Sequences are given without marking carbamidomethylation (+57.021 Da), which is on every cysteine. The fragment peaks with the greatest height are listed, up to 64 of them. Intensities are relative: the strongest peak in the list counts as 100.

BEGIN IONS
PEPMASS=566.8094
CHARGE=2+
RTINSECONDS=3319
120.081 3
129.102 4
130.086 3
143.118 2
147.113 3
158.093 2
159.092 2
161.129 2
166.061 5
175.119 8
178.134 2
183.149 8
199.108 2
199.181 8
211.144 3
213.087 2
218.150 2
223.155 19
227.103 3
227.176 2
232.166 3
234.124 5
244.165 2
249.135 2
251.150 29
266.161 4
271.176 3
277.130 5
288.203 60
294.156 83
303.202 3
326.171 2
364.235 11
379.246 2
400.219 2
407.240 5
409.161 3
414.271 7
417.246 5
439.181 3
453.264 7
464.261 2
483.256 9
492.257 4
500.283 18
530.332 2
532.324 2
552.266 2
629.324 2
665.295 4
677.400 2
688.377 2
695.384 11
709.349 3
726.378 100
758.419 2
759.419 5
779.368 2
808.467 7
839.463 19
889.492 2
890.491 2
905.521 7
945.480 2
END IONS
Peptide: (+43.01)-IHIPEPDLR, 99%
Mods: carbamylation on the N-terminus | Chemical formula: C50H81N15O15 | Calculated mass: 1131.6037 Da | Matched intensity: 73% | Backbone bonds with an ion: 6 of 8 | Neutral mass: 1131.604 Da
Peaks accounted for: 726.378 [y6], 294.156 [b2], 288.203 [y2], 251.150 [internal-HI], 839.463 [y7], 223.155 [internal-HI-CO], 500.283 [y4], 483.256 [y4-NH3], 183.149 [internal-IP-CO], 175.119 [y1], 407.240 [b3], 266.161 [a2], 129.102 [a1], 709.349 [y6-NH3], 227.103 [internal-PE], 439.181 [internal-PEPD], 211.144 [internal-IP], 271.176 [y2-NH3], 199.108 [internal-PE-CO], 379.246 [a3], 213.087 [internal-PD], 158.093 [y1-NH3], 629.324 [y5], 552.266 [internal-PEPDL], 326.171 [internal-PDL]

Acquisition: organism=Homo sapiens. Sample details: clinical group: histologically normal; time: adult; material: CD4+ T cells; extract: basic reversed-phase peptide fractionation; method: basic reversed-phase fractionation, LTQ Orbitrap Elite; fraction: 05. The digestion used trypsin. Peptides were fragmented with HCD.